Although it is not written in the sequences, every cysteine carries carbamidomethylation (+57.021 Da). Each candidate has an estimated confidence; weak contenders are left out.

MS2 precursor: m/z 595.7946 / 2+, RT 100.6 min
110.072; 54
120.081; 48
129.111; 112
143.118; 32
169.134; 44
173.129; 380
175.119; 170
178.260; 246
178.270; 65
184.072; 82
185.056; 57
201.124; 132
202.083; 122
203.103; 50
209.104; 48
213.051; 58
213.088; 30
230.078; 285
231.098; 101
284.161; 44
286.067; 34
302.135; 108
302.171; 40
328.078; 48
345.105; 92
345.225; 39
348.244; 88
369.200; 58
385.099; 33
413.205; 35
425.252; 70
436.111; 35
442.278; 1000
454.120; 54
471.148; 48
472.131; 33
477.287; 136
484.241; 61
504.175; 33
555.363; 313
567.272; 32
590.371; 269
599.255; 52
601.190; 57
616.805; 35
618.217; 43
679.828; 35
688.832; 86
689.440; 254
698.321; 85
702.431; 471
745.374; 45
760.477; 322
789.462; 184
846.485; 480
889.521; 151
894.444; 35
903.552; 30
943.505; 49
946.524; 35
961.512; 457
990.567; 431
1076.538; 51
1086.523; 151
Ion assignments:
120.081,F immonium
175.119,y1
202.083,a2
213.051,b2-NH3
230.078,b2
328.078,b3-NH3
345.105,b3
345.225,y3
385.099,b4-NH3
425.252,y4-NH3
442.278,y4
471.148,b5-H2O
472.131,b5-NH3
555.363,y5
618.217,b6-H2O
702.431,y6
789.462,y7
846.485,y8
943.505,y9-H2O
961.512,y9
1076.538,y10
Putative peptide: NDDGSFIPAVR (0.99)
Modified residues: none
Elemental formula: C51H79N15O18
Precursor mass error: +1.6 ppm
Explained intensity: 49%
Cleavages seen: 9 of 10
From protein: Ferrodoxin oxidase protein (fixGf, Q2JYE4)
Location: 359-369
Organism: Rhizobium etli
Precursor neutral mass: 1189.575 Da
Residues the ladder does not order: A9-V10

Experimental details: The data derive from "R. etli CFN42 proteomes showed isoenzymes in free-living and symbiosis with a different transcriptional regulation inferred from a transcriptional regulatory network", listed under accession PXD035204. Sample origin: Rhizobium etli CFN 42. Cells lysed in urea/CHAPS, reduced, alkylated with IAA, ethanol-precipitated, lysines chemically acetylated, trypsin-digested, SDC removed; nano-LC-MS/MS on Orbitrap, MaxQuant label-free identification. Digestion protease: trypsin. Which instrument and fragmentation? LTQ and HCD.